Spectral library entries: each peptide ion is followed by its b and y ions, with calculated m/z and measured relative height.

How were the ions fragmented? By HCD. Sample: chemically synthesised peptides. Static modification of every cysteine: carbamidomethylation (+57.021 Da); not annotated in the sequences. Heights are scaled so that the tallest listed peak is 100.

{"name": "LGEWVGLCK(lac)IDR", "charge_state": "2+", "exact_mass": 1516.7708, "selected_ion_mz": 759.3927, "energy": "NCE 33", "m_z": [171.113,175.119,290.146,300.155,403.230,486.235,614.823,933.482,1032.551], "I": [55,100,18,50,8,24,16,7,8], "ion": ["b2","y1","y2","b3","y3","b4","b10(2+)","y7","y8"]}

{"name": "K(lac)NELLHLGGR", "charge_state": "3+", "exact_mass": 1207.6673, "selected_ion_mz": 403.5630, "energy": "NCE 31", "m_z": [175.119,201.627,222.608,232.140,270.156,279.150,289.162,315.166,326.698,383.240,402.246,404.222,444.209,447.761,504.783,539.305,557.293,652.389,670.377,765.473,807.436,894.516,1008.559], "I": [16,1,1,1,21,1,14,4,5,5,23,100,3,6,10,15,4,9,1,3,1,1,1], "ion": ["y1","y4(2+)","b3(2+)","y2","y5(2+)","b4(2+)","y3","b2","y6(2+)","y7(2+)","y4","b6(2+)","b3","y8(2+)","y9(2+)","y5","b4","y6","b5","y7","b6","y8","y9"]}

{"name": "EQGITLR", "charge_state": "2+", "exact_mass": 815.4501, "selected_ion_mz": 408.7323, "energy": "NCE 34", "m_z": [175.119,258.108,288.203,315.130,389.251,502.335,559.356,687.415], "I": [67,1,42,1,85,10,100,3], "ion": ["y1","b2","y2","b3","y3","y4","y5","y6"]}

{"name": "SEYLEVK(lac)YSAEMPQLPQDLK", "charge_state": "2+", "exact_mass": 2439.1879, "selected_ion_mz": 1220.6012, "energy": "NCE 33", "m_z": [147.113,217.082,260.197,375.224,380.145,493.229,600.335,622.272,713.419,938.531,1069.571,1356.683,1519.746,1947.973], "I": [17,11,18,16,36,11,100,12,10,48,13,17,20,15], "ion": ["y1","b2","y2","y3","b3","b4","y5","b5","y6","y8","y9","y12","y13","y16"]}